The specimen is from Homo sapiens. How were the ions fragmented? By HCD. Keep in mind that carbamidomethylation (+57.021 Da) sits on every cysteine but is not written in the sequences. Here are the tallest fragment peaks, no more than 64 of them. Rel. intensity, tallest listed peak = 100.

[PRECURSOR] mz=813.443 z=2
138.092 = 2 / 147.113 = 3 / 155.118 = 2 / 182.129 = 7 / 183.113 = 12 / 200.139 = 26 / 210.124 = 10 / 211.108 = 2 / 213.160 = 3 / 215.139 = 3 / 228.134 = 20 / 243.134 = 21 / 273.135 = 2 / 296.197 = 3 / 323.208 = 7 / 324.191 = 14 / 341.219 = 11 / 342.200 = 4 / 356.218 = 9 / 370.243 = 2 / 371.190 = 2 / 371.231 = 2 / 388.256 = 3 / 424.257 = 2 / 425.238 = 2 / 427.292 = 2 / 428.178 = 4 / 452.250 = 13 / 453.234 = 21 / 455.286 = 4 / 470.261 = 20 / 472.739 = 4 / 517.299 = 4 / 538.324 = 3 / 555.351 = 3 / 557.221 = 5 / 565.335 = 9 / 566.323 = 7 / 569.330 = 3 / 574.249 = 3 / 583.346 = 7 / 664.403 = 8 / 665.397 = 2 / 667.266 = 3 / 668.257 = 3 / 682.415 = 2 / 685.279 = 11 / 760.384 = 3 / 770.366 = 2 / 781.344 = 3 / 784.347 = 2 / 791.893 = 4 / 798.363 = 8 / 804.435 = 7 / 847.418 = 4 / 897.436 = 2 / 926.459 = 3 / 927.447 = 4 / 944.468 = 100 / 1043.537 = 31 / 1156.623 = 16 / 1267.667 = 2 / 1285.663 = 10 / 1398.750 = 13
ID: QVLEIVPSNEEQIK - very high
Elemental formula: C71H120N18O25 | Monoisotopic mass: 1624.8672 Da | Backbone bonds with an ion: 10 of 13 | Protein's organism: Homo sapiens | Order taken from the database: Q1-V2, N9-E10, Q12-I13
Assignments:
  944.468 y8
  1043.537 y9
  200.139 a2
  243.134 internal-LE
  453.234 b4-NH3
  228.134 b2
  470.261 b4
  1156.623 y10
  324.191 b3-NH3
  1398.750 y12
  452.250 b4-H2O
  685.279 internal-PSNEEQ
  341.219 b3
  1285.663 y11
  210.124 b2-H2O
  356.218 internal-LEI
  565.335 b5-H2O
  664.403 b6-H2O
  583.346 b5
  804.435 prec-H2O++
  566.323 b5-NH3
  323.208 b3-H2O
  557.221 internal-PSNEE
  517.299 y4
  428.178 internal-PSNE
  472.739 y8++
  927.447 y8-NH3
  847.418 y7
  455.286 internal-VLEI
  388.256 y3
  760.384 y6
  215.139 internal-LE-CO
  926.459 y8-H2O
  213.160 internal-VL
  555.351 a5
  147.113 y1
  682.415 b6
  211.108 b2-NH3
  371.231 y3-NH3
  370.243 y3-H2O